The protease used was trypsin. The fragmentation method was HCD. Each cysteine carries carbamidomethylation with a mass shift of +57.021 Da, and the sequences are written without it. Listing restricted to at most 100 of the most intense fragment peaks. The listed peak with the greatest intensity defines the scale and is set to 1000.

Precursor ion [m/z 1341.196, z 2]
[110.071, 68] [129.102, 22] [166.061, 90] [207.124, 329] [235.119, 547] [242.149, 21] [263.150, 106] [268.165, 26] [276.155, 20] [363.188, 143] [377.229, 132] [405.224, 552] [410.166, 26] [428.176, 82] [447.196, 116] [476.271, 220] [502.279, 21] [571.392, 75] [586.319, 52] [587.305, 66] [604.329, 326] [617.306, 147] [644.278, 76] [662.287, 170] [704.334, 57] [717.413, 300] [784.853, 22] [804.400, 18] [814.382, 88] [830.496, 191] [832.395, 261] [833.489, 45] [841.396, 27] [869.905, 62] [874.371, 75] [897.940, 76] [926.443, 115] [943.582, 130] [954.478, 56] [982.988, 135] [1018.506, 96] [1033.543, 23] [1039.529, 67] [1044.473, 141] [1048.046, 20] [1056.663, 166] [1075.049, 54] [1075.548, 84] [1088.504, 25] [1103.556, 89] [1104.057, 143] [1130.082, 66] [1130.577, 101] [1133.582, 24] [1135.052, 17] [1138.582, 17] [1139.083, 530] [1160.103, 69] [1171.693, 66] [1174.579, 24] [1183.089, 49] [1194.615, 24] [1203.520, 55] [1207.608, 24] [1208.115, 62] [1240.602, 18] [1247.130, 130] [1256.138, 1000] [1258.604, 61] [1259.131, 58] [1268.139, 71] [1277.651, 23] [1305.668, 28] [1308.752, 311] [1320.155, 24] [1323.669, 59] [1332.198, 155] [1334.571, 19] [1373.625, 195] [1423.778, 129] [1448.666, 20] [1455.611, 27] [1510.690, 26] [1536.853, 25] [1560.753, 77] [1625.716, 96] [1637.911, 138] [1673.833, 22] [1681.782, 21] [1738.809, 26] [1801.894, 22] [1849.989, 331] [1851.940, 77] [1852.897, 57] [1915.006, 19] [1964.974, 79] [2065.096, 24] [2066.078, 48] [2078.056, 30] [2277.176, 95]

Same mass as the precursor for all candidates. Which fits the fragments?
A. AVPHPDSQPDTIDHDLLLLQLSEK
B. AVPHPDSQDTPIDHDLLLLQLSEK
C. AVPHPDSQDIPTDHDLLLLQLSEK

A, which is AVPHPDSQPDTIDHDLLLLQLSEK.

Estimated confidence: confident
Explained peaks: H immonium (110.071), y1-H2O+ (129.102), internal-PH-CO (207.124), internal-PH (235.119), internal-LQ (242.149), b3+ (268.165), y2+ (276.155), y3+ (363.188), a4+ (377.229), b4+ (405.224), internal-PDSQ (428.176), internal-PHPD (447.196), y4+ (476.271), b5+ (502.279), y5-H2O+ (586.319), y5-NH3+ (587.305), y5+ (604.329), b6+ (617.306), internal-PHPDSQ (662.287), b7+ (704.334), y6+ (717.413), a8+ (804.400), b8-H2O+ (814.382), y7+ (830.496), b8+ (832.395), b16++ (869.905), b17++ (926.443), y8+ (943.582), b18++ (982.988), b19++ (1039.529), b10+ (1044.473), y9+ (1056.663), b20++ (1103.556), b20++ iso1 (1104.057), y20-H2O++ (1130.082), y20-NH3++ (1130.577), y20++ (1139.083), b21++ (1160.103), y10+ (1171.693), b22-H2O++ (1194.615), y21++ (1207.608), y21++ iso1 (1208.115), b12-H2O+ (1240.602), y22-H2O++ (1247.130), y22++ (1256.138), b12+ (1258.604), b23-H2O++ (1259.131), b23++ (1268.139), y23++ (1305.668), y11+ (1308.752), prec-H2O++ (1332.198), b13+ (1373.625), y12+ (1423.778), b14+ (1510.690), y13+ (1536.853), b15+ (1625.716), y14+ (1637.911), b16+ (1738.809), y16+ (1849.989), b18+ (1964.974), y18+ (2065.096), b19+ (2078.056), y20+ (2277.176)